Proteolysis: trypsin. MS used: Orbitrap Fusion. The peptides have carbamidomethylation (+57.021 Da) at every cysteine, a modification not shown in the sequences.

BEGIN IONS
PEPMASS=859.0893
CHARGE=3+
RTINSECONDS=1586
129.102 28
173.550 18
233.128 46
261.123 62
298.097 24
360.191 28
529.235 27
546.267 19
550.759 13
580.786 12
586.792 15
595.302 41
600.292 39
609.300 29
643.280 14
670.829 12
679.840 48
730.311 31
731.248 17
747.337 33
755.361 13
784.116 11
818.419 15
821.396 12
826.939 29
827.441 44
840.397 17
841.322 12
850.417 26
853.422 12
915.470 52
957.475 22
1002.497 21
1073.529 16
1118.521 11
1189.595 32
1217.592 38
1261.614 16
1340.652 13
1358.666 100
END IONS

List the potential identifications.
QREDNSKPYVPTSASPHTNATFK - near certain, 99%

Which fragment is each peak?
y(1)-H2O (129.102) | int PY-CO (233.128) | int PY (261.123) | int PYV (360.191) | b(4) (529.235) | b(9)-H2O^2 (550.759) | y(11)^2 (580.786) | b(10)-H2O^2 (600.292) | b(10)^2 (609.300) | b(5) (643.280) | y(13)-H2O^2 (670.829) | y(13)^2 (679.840) | b(6) (730.311) | y(7) (818.419) | b(7)-H2O (840.397) | y(16)-H2O^2 (850.417) | prec-NH3^3 (853.422) | y(8) (915.470) | y(9) (1002.497) | y(10) (1073.529) | b(9) (1118.521) | a(10) (1189.595) | b(10) (1217.592) | y(12) (1261.614) | y(13)-H2O (1340.652) | y(13) (1358.666)

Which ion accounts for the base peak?
m/z 1358.666 is labelled y(13), which refers to the last 13 residues (PTSASPHTNATFK), charge 1+.

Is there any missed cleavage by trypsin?
No cut occurred after R2, so the count is 1.

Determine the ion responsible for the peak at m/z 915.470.
m/z 915.470 is assigned as y(8), that is, the last 8 residues (PHTNATFK), charge 1+.